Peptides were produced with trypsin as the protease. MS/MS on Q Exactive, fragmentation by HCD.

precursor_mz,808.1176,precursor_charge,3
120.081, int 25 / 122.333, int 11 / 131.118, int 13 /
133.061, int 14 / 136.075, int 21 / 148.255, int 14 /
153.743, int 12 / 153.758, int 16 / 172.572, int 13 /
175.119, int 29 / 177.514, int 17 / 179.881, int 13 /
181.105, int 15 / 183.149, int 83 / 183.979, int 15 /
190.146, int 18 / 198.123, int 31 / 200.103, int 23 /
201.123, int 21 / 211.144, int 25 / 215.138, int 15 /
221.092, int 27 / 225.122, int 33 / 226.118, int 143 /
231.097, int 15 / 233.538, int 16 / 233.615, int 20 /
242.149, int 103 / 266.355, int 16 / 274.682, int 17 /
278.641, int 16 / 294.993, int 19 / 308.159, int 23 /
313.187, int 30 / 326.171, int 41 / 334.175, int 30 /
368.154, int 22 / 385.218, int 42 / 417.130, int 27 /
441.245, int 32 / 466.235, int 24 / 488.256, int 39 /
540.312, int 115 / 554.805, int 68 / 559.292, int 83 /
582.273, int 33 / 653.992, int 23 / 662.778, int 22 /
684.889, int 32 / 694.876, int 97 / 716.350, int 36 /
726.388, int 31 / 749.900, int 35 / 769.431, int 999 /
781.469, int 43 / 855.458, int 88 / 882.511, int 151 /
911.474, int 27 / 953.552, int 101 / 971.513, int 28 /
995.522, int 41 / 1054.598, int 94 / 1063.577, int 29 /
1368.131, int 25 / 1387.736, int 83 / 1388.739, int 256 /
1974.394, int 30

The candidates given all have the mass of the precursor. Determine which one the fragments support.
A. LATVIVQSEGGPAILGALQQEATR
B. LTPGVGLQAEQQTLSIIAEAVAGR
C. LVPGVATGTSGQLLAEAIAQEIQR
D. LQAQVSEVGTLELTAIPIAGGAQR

The answer is LQAQVSEVGTLELTAIPIAGGAQR, option D.

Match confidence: 99%
Interpreted peaks:
- 175.119: y_1
- 183.149: int(IP-CO)
- 200.103: int(QA)
- 211.144: int(IP)
- 215.138: int(TL)
- 225.122: b_2-NH3
- 242.149: b_2
- 313.187: b_3
- 385.218: y_8²⁺
- 441.245: b_4
- 488.256: y_5
- 540.312: b_5
- 559.292: y_6
- 769.431: y_8
- 855.458: b_8
- 882.511: y_9
- 953.552: y_10
- 995.522: b_10-H2O
- 1054.598: y_11